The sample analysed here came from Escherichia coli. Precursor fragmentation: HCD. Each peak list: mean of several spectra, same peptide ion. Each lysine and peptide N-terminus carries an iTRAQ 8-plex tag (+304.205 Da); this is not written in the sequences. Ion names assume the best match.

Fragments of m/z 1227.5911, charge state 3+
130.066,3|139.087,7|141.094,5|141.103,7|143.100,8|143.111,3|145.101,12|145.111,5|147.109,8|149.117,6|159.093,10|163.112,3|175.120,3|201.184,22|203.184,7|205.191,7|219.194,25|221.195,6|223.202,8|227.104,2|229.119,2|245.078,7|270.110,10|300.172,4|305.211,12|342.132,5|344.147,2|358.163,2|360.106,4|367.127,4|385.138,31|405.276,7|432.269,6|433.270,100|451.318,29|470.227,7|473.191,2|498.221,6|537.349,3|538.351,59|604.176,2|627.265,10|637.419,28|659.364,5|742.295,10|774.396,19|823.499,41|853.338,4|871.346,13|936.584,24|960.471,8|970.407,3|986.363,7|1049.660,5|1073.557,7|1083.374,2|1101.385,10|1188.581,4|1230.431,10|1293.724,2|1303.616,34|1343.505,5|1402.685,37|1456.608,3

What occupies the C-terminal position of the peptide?
K (lysine).

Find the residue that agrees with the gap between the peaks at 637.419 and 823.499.
For a gap of 186.080, the match is tryptophan (W), with residue mass 186.079.

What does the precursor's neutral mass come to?
The value is 3679.751 Da, the product of (m/z − 1.00728) and 3.

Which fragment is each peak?
433.270 -> b1 | 538.351 -> y2 | 823.499 -> y4 | 1402.685 -> b9 | 1303.616 -> b8 | 385.138 -> PGDD internal | 451.318 -> y1 | 637.419 -> y3 | 936.584 -> y5 | 774.396 -> b4 | 305.211 -> intact tag | 627.265 -> PGDDIE internal | 270.110 -> PGD internal | 159.093 -> imm(W) | 960.471 -> b5 | 1073.557 -> b6 | 405.276 -> a1 | 245.078 -> ED internal | 498.221 -> PGDDI internal | 1049.660 -> y6 | 342.132 -> PED internal | 659.364 -> b3 | 360.106 -> DED internal | 1188.581 -> b7 | 300.172 -> WL internal | 358.163 -> DIE internal | 229.119 -> LD internal | 1293.724 -> y8 | 473.191 -> DDIE internal | 344.147 -> LDD internal | 227.104 -> PE internal

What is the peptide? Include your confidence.
QPEDWLDDVPGDDIEDEDDEIIWVSK (prob. 99%)

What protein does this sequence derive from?
Dual-action ribosomal maturation protein DarP (darP, P0A8X0), residues 4 to 29.

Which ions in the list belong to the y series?
y1, y2, y3, y4, y5, y6 and y8.